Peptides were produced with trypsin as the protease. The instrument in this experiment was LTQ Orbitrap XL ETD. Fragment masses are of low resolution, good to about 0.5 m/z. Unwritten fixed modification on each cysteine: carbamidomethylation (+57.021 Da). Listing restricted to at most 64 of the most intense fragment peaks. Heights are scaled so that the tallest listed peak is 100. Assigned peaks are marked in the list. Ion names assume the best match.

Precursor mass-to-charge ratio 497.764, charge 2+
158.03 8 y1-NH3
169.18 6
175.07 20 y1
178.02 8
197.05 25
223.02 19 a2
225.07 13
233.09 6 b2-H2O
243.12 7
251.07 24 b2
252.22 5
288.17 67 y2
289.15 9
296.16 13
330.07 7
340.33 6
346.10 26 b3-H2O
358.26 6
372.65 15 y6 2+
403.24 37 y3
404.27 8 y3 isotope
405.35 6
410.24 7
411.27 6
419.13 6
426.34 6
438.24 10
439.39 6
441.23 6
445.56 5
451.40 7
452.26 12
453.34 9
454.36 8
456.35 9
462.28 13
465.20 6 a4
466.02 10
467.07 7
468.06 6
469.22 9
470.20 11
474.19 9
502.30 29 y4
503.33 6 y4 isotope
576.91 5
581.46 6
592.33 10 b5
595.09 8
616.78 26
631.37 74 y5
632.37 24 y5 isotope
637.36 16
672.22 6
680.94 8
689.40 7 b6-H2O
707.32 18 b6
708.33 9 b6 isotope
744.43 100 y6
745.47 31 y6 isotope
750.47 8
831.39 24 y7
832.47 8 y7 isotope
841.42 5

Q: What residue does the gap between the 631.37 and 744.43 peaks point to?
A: The residue matching the gap of 113.06 is leucine or isoleucine (L/I), residue mass 113.08.

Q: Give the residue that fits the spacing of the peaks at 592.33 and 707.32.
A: The peaks are 114.99 apart, matching aspartate (D) with residue mass 115.03.

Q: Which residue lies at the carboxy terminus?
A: The residue is arginine (R).

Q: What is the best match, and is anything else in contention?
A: YSLEVDLR, probability 99%

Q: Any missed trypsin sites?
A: No missed sites.

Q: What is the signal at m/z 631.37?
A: You are looking at y5 at m/z 631.37, which corresponds to the last 5 residues (EVDLR), charge 1+.